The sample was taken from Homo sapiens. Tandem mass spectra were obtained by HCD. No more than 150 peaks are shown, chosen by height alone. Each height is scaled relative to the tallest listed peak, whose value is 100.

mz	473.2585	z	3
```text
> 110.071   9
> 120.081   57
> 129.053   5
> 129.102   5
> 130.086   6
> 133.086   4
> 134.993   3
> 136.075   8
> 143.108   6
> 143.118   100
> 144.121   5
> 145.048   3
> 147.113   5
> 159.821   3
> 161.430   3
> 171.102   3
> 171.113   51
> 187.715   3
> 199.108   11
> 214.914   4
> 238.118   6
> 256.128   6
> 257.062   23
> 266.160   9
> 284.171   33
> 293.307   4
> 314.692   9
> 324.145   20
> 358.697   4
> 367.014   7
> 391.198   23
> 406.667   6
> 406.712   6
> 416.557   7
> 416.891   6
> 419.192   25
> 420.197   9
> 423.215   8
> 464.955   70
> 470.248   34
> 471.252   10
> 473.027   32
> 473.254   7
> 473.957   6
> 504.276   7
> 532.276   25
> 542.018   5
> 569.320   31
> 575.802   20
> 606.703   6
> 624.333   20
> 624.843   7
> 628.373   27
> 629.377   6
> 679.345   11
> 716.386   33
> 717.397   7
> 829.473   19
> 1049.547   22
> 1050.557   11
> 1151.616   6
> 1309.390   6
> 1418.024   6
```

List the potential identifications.
GLPTGYLFVWHK
Reliability: 99%

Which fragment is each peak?
imm H (110.071), imm F (120.081), y(1)-H2O (129.102), y(1)-NH3 (130.086), imm Y (136.075), a(2) (143.118), a(2)+i (144.121), y(1) (147.113), b(2) (171.113), int(PT) (199.108), int(PTG-H2O) (238.118), int(PTG) (256.128), y(2)-H2O (266.160), y(2) (284.171), int(WH) (324.145), y(5)(2+) (358.697), y(10)(3+) (416.557), y(10)(3+)+i (416.891), int(PTGY) (419.192), int(PTGY)+i (420.197), int(VWH) (423.215), y(3) (470.248), y(3)+i (471.252), int(PTGYL) (532.276), y(4) (569.320), y(9)(2+) (575.802), y(10)(2+) (624.333), int(PTGYLF) (679.345), y(5) (716.386), y(6) (829.473), y(8) (1049.547), y(8)+i (1050.557)